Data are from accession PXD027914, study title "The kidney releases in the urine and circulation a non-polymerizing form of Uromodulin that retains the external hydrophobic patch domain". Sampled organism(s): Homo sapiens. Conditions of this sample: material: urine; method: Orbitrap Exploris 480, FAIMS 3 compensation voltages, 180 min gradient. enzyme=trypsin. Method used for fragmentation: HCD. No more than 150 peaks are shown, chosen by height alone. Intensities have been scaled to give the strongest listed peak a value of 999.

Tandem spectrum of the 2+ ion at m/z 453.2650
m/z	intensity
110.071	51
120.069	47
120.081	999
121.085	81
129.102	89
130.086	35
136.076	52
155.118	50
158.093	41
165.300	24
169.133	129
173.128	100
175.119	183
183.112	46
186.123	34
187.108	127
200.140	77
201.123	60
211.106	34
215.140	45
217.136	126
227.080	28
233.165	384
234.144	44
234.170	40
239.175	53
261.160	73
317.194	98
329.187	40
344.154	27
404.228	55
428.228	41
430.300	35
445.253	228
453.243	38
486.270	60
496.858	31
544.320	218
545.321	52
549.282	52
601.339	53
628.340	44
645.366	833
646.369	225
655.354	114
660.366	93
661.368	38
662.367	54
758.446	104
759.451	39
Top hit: FLTVQAAR
P(correct): 0.99
Close rivals: none
Modifications: none
Calculated mass: 904.5131 Da
Intensity explained: 72%
Cleavages seen: 7 of 7
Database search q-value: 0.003
Species: Homo sapiens
Cleavage: one end was not made by the enzyme
Residues whose order the peaks leave open: none
Peak annotations: 175.119 is y1+; 317.194 is y3+; 445.253 is y4+; 544.320 is y5+; 645.366 is y6+; 758.446 is y7+; 261.160 is b2+; 660.366 is b6+; 158.093 is y1-NH3+; 428.228 is y4-NH3+; 628.340 is y6-NH3+; 233.165 is a2+; 173.128 is internal-TV-CO; 183.112 is internal-TV-H2O; 201.123 is internal-TV; 215.140 is internal-LT; 120.081 is immonium F; 121.085 is immonium F iso1; 234.170 is a2+ iso1; 545.321 is y5+ iso1; 646.369 is y6+ iso1; 661.368 is b6+ iso1; 759.451 is y7+ iso1